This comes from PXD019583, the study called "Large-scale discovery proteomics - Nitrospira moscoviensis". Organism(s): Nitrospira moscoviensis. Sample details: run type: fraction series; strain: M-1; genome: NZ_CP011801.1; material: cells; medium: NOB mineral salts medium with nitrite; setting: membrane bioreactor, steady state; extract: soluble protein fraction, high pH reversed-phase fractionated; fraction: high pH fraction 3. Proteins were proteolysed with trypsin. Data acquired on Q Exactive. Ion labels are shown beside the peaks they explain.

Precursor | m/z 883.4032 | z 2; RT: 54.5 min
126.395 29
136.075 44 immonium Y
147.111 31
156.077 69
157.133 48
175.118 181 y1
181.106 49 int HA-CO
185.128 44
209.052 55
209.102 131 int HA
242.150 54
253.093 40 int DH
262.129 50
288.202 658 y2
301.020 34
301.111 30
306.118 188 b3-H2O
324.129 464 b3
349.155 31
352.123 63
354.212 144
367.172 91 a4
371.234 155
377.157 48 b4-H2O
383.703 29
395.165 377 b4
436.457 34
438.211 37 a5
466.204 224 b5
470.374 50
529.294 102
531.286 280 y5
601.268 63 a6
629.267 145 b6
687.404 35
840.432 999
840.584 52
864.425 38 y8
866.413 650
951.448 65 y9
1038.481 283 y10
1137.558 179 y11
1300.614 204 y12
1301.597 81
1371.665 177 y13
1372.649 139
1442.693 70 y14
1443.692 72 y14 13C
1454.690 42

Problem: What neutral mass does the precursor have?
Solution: Using (m/z − 1.00728) × 2, the mass is 1764.792 Da.

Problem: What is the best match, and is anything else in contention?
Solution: ADHAAYVSSFADAGDLR - 99%

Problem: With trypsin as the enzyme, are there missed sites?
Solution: Missed cleavages: none.

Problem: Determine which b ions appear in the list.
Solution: b3, b4, b5 and b6.